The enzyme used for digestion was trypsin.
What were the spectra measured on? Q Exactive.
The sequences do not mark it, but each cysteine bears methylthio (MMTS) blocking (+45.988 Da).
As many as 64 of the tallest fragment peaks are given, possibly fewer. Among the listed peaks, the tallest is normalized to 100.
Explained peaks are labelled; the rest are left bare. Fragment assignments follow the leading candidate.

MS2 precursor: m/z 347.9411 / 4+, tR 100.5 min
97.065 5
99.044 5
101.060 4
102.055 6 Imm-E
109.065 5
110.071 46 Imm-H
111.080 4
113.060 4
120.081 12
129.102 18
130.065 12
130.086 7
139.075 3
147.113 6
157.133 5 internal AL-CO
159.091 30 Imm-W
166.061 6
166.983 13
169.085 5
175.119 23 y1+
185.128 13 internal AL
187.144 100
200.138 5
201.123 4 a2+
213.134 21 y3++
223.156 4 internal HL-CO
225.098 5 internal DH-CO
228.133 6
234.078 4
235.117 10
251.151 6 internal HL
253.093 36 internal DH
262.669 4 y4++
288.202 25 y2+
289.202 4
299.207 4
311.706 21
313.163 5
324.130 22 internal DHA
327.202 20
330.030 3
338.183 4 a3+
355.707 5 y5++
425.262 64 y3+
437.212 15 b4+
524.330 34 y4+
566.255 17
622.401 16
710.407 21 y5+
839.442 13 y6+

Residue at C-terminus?
Arginine, R.

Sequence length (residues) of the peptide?
11 residues long.

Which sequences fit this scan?
LDHALEWVHLR [0.99]

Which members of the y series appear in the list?
y1, y2, y3, y4, y5 and y6.

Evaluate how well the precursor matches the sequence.
The mass error is -0.6 ppm, as the calculated m/z is 347.9413.

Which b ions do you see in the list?
b4.